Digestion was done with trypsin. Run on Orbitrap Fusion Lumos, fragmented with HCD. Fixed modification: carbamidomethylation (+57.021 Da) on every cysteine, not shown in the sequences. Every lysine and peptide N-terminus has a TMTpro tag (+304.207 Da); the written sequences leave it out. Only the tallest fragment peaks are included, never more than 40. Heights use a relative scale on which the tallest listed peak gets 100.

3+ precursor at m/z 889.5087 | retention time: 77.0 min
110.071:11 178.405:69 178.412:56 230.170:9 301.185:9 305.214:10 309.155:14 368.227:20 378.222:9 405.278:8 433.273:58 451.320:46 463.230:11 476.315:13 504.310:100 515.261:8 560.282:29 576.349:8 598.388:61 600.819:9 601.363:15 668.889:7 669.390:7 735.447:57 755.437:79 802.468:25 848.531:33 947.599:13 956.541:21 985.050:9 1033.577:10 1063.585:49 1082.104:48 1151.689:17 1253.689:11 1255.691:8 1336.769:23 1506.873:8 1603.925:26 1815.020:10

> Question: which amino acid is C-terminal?
Lysine, symbol K.

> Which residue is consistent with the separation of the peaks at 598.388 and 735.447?
It works out to 137.059, which fits histidine (H) (residue mass 137.059).

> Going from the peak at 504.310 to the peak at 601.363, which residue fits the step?
Difference 97.053, in line with proline (P) (residue mass 97.053).

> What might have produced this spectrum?
QAPPGPPNPGLGQGFVLHFK
Estimated confidence: 0.99
Also possible: none in contention

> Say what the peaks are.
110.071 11 immonium H
178.405 69 unassigned
178.412 56 unassigned
230.170 9 unassigned
301.185 9 unassigned
305.214 10 whole tag
309.155 14 int(PPN)
368.227 20 y3^2+
378.222 9 unassigned
405.278 8 a1
433.273 58 b1
451.320 46 y1
463.230 11 int(PGPPN)
476.315 13 a2
504.310 100 b2
515.261 8 unassigned
560.282 29 int(PPGPPN)
576.349 8 y7^2+
598.388 61 y2
600.819 9 unassigned
601.363 15 b3
668.889 7 y9^2+
669.390 7 y9^2+ 13C
735.447 57 y3
755.437 79 b5
802.468 25 y12^2+
848.531 33 y4
947.599 13 y5
956.541 21 y15^2+
985.050 9 y16^2+
1033.577 10 y17^2+
1063.585 49 b8
1082.104 48 y18^2+
1151.689 17 y7
1253.689 11 unassigned
1255.691 8 unassigned
1336.769 23 y9
1506.873 8 y11
1603.925 26 y12
1815.020 10 y14

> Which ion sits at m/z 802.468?
The ion at m/z 802.468 is y12^2+, corresponding to the last 12 residues (PGLGQGFVLHFK), charge 2+.